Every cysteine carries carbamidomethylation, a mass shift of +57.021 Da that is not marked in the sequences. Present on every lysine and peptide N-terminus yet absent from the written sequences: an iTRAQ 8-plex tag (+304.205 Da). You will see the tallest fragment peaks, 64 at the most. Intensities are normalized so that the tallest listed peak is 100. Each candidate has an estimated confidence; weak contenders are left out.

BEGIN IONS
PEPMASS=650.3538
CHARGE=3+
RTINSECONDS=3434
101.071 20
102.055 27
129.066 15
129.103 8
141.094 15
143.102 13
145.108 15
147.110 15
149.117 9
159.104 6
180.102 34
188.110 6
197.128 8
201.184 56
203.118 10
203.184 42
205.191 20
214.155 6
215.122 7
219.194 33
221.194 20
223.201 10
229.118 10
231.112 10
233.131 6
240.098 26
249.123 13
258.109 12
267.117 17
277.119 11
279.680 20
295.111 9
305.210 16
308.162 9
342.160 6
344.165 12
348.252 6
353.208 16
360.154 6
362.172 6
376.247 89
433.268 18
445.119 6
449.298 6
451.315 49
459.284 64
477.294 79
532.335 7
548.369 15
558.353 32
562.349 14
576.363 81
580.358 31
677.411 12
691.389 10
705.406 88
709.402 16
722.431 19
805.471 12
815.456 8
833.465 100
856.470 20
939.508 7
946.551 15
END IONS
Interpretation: ATVEQLM[Oxidation]FEEK
Confidence: almost certain, 99%
Calculated mass: 1948.0437 Da; Intensity explained: 65%; Cleavages seen: 10 of 10
Fragment annotation: 101.07 = imm(Q), 102.06 = imm(E), 229.12 = internal VE, 240.10 = internal EQ-H2O, 249.12 = internal FE-CO, 258.11 = internal EQ, 267.12 = internal M[Oxidation]F-CO, 277.12 = internal FE, 295.11 = internal M[Oxidation]F, 305.21 = intact tag, 348.25 = a1, 376.25 = b1, 449.30 = a2, 451.32 = y1, 459.28 = b2-H2O, 477.29 = b2, 548.37 = a3, 558.35 = b3-H2O, 562.35 = y2-H2O, 576.36 = b3, 580.36 = y2, 677.41 = a4, 691.39 = y3-H2O, 705.41 = b4, 709.40 = y3, 805.47 = a5, 815.46 = b5-H2O, 833.47 = b5, 856.47 = y4, 939.51 = y5-CH4SO, 946.55 = b6

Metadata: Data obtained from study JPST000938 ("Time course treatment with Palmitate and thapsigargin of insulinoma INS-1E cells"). Derived from Rattus rattus. Sample conditions: material: INS-1E insulinoma cells; strain: INS-1E. The enzyme used for digestion was trypsin. Spectra from LTQ Orbitrap Velos, fragmentation method HCD.